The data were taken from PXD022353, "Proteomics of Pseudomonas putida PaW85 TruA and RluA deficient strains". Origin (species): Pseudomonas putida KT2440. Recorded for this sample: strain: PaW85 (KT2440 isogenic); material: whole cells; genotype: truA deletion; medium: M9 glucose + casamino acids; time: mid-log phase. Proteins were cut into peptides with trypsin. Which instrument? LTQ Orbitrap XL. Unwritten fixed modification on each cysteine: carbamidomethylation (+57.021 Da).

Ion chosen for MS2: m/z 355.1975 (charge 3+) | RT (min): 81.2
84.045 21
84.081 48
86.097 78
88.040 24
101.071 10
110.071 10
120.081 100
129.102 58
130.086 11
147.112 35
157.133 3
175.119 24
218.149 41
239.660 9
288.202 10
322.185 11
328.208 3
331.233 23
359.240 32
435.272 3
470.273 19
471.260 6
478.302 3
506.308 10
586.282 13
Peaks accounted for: 147.112 (y1) | 218.149 (y2) | 331.233 (y3) | 478.302 (y4) | 471.260 (b5) | 586.282 (b6) | 129.102 (y1-H2O) | 130.086 (y1-NH3) | 84.081 (imm(K-NH3)) | 86.097 (imm(L/I)) | 88.040 (imm(D)) | 120.081 (imm(F))
Matches:
1. KVGADDFLAK (confident)
Mods: none
Calculated monoisotopic mass: 1062.5710 Da
Precursor mass error: -0.3 ppm
Matched intensity: 73%
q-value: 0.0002
Protein: Chemotaxis protein (PP_4393, Q88ER0)
Position in protein: 282-291
Species: Pseudomonas putida
Measured neutral mass: 1062.571 Da
Probable second peptide in the scan: ALHLAAQAIR, 3+, precursor 355.22. Ions: 175.119 (y1) | 288.202 (y2) | 322.185 (b3) | 359.240 (y3) | 435.272 (b4) | 506.308 (b5)